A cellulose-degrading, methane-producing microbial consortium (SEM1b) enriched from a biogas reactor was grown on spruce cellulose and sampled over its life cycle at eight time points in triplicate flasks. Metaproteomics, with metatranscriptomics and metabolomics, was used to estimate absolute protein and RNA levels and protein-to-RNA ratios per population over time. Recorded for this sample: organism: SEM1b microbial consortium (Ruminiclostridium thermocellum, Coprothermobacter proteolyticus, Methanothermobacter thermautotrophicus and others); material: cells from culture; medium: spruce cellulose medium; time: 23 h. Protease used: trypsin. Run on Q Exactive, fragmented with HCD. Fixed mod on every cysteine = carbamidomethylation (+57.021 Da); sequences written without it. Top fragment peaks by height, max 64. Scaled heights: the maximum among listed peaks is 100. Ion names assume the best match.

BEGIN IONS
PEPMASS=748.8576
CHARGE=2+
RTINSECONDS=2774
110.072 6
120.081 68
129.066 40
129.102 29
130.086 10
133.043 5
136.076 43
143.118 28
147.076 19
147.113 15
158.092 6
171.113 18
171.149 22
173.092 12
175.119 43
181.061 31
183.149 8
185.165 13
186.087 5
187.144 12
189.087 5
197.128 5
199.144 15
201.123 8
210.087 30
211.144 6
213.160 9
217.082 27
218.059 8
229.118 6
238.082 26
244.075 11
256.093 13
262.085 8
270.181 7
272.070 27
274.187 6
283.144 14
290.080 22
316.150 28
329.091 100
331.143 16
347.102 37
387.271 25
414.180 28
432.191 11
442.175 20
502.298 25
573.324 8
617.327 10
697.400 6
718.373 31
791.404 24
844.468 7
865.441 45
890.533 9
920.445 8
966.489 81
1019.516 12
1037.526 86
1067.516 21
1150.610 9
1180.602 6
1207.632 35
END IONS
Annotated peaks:
* 329.091 = b(3)-H2O
* 1037.526 = y(9)
* 966.489 = y(8)
* 120.081 = imm F
* 865.441 = y(7)
* 175.119 = y(1)
* 347.102 = b(3)
* 1207.632 = y(11)
* 718.373 = y(6)
* 143.118 = GL-CO internal
* 217.082 = TD internal
* 272.070 = b(2)-H2O
* 387.271 = y(3)
* 502.298 = y(4)
* 290.080 = b(2)
* 442.175 = b(4)-H2O
* 171.113 = GL internal
* 331.143 = CGL internal
* 185.165 = LV-CO internal
* 173.092 = AT internal
* 1019.516 = y(9)-H2O
* 617.327 = y(5)
* 213.160 = LV internal
* 1150.610 = y(10)
* 262.085 = a(2)
* 218.059 = CG internal
* 201.123 = DL-CO internal
* 229.118 = DL internal
* 158.092 = y(1)-NH3
* 274.187 = y(2)
* 133.043 = imm C(cam)
* 189.087 = TD-CO internal
Match: ECGLATFTDDLVR (prob. 99%)
PTMs: only the fixed ones
Chemical formula: C63H101N17O23S
Monoisotopic mass: 1495.6977 Da
Precursor error: +2.0 ppm
Bond coverage: 11 of 12
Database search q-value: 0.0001
Organism: Acetivibrio thermocellus